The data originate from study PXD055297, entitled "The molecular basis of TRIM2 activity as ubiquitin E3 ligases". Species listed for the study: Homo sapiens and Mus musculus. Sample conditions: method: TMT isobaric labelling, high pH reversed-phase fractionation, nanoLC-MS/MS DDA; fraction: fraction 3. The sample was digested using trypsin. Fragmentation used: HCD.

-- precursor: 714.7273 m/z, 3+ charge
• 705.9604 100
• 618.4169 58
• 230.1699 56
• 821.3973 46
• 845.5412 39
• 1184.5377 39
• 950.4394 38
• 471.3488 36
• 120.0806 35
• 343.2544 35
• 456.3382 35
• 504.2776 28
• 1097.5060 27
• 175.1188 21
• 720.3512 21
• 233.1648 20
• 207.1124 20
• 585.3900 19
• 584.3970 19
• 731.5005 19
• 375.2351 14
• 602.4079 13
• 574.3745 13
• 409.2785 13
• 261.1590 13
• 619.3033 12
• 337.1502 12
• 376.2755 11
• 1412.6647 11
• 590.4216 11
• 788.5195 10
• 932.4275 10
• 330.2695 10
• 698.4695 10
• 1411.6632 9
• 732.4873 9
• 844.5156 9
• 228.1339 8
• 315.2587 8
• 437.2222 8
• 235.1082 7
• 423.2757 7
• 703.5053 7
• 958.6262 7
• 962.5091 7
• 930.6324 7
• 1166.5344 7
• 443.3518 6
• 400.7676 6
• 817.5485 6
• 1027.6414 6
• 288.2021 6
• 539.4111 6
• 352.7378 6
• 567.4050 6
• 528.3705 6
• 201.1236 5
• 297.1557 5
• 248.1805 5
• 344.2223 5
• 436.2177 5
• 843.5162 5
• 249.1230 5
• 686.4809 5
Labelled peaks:
y1: 175.1188
y2: 288.2021
y3: 375.2351
y4: 504.2776
y5: 619.3033
y6: 720.3512
y7: 821.3973
y8: 950.4394
y9: 1097.5060
y10: 1184.5377
y13: 1411.6632
b2: 471.3488
b3: 618.4169
b4: 731.5005
b5: 788.5195
b6: 845.5412
b6^2: 423.2757
b7: 958.6262
y8-18: 932.4275
y10-18: 1166.5344
b8-18: 1027.6414
a1: 330.2695
a2: 443.3518
a3: 590.4216
a4: 703.5053
a6: 817.5485
a7: 930.6324
LS internal: 201.1236
SF-28 internal: 207.1124
IGG internal: 228.1339
LF-28 internal: 233.1648
SF internal: 235.1082
LF internal: 261.1590
imm. F: 120.0806
whole tag: 230.1699
y13 isotope: 1412.6647
Sequences that fit:
  K[TMT6plex]LFIGGLSFETTDESLR, 0.99
Modified residues: a TMT 6/10/11-plex tag on K1
Molecular formula: C94[13C]4H157N22[15N]O30
Calculated mass: 2141.1571 Da
Precursor mass error: +1.4 ppm
Share of listed intensity explained: 64%